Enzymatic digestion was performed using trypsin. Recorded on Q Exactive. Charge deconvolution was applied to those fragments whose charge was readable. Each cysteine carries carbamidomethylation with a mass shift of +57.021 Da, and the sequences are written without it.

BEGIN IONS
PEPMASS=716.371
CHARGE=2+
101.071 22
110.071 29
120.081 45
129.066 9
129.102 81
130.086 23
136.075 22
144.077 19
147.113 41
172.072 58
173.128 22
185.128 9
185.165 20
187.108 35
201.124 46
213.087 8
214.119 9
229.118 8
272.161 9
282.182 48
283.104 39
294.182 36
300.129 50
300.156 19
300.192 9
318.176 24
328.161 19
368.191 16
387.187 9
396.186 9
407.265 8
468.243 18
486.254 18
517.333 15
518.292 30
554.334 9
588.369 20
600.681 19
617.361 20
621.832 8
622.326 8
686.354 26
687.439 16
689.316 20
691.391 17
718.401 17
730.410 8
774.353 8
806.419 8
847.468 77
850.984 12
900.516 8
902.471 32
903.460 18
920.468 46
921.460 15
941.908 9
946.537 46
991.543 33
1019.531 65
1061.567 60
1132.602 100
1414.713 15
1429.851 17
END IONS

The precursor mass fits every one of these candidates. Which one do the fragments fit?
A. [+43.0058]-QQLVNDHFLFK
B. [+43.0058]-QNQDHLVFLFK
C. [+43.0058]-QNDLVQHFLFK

Candidate A.

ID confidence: 90%
Interpreted peaks: 101.071: immonium Q; 110.071: immonium H; 120.081: immonium F; 129.102: y(1)-H2O; 130.086: y(1)-NH3; 144.077: a(1); 147.113: y(1); 172.072: b(1); 283.104: b(2)-NH3; 294.182: y(2); 300.129: b(2); 396.186: b(3)-NH3; 407.265: y(3); 554.334: y(4); 621.832: y(10)-H2O++; 622.326: y(10)-NH3++; 691.391: y(5); 806.419: y(6); 920.468: y(7); 1019.531: y(8); 1132.602: y(9)